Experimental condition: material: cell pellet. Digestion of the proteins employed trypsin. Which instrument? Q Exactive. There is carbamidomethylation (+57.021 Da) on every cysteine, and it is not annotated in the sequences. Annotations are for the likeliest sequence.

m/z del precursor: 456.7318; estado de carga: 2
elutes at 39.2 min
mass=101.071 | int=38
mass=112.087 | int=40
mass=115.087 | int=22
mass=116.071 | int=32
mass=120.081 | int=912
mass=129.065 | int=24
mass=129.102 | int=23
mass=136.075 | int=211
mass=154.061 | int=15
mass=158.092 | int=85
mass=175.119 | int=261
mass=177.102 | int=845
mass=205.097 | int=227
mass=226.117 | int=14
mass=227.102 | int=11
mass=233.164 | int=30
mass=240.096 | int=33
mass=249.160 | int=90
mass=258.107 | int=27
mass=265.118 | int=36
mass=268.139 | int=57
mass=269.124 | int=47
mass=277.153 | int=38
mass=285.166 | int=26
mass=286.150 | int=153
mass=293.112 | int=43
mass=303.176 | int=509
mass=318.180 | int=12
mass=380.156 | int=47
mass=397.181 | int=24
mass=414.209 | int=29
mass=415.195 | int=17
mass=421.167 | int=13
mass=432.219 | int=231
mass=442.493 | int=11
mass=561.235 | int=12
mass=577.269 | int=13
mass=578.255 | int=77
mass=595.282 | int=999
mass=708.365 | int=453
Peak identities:
* 175.119 = y1+ +R
* 303.176 = y2+ +Q
* 432.219 = y3+ +E
* 595.282 = y4+ +Y
* 708.365 = y5+ +I
* 205.097 = b2+ +GF
* 318.180 = b3+ +I
* 158.092 = y1-NH3+
* 285.166 = y2-H2O+
* 286.150 = y2-NH3+
* 414.209 = y3-H2O+
* 415.195 = y3-NH3+
* 577.269 = y4-H2O+
* 578.255 = y4-NH3+
* 177.102 = a2+
* 240.096 = int(EQ-H2O)
* 249.160 = int(IY-CO)
* 258.107 = int(EQ)
* 265.118 = int(YE-CO)
* 277.153 = int(IY)
* 293.112 = int(YE)
* 101.071 = imm(Q)
* 112.087 = imm(R-NH3)
* 120.081 = imm(F)
* 136.075 = imm(Y)
Proposed peptide: GFIYEQR [99%]
Elemental formula: C42H61N11O12
Monoisotopic mass: 911.4501 Da
Mass error: -1.2 ppm
Intensity explained: 93%
Backbone bonds with an ion: 5 of 6
From protein: Protein translocase subunit SecA (secA, A0AA87NRB2)
Residues: 670-676
Observed mass: 911.449 Da